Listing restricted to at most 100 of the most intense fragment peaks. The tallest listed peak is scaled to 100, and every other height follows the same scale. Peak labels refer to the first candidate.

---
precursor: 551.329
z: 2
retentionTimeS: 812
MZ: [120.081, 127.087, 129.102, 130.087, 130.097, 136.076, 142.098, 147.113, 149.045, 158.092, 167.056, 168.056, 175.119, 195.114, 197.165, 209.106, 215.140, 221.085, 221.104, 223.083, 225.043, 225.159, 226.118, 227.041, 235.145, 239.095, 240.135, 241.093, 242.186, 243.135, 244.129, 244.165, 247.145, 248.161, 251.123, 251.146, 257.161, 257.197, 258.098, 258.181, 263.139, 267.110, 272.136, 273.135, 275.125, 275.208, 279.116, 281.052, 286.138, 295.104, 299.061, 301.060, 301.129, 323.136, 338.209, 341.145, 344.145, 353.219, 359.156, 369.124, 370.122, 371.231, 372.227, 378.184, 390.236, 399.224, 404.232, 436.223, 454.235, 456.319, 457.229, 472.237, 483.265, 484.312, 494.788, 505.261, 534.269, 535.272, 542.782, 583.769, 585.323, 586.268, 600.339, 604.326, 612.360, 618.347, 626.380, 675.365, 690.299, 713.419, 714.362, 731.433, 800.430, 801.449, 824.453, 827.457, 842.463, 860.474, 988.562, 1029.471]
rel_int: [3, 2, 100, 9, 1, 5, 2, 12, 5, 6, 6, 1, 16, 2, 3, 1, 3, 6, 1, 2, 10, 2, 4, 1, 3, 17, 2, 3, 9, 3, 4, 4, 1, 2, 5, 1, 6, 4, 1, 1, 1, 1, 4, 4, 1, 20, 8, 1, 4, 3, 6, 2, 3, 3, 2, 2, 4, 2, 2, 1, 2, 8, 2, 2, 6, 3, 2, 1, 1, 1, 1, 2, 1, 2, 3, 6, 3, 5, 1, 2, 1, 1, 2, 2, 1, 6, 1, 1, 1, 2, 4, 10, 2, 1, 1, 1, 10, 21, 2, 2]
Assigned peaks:
129.102 y(1)-H2O
130.087 y(1)-NH3
147.113 y(1)
225.159 b(2)-NH3
242.186 b(2)
244.129 y(4)-H2O²⁺
257.197 y(2)-H2O
258.181 y(2)-NH3
275.208 y(2)
344.145 int. LDD
353.219 b(3)-H2O
359.156 int. DDK
371.231 b(3)
372.227 y(3)-H2O
390.236 y(3)
456.319 a(4)
457.229 int. LLDD
472.237 int. LDDK
484.312 b(4)
494.788 y(8)²⁺
505.261 y(4)
600.339 y(5)-H2O
618.347 y(5)
713.419 y(6)-H2O
731.433 y(6)
827.457 b(7)
842.463 y(7)-H2O
860.474 y(7)
988.562 y(8)
What it could be:
- LKELLDDKK (high)
Modifications: none
Calculated mass: 1100.6441 Da
Backbone bonds with an ion: 8 of 8
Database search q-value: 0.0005
Stretches of unproven order: none

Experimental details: Sample conditions: organism: Clostridium kluyveri-dominated enrichment culture; material: cell pellet; medium: mineral medium. Digestion protease: trypsin. How were the spectra acquired? On Q Exactive, using HCD.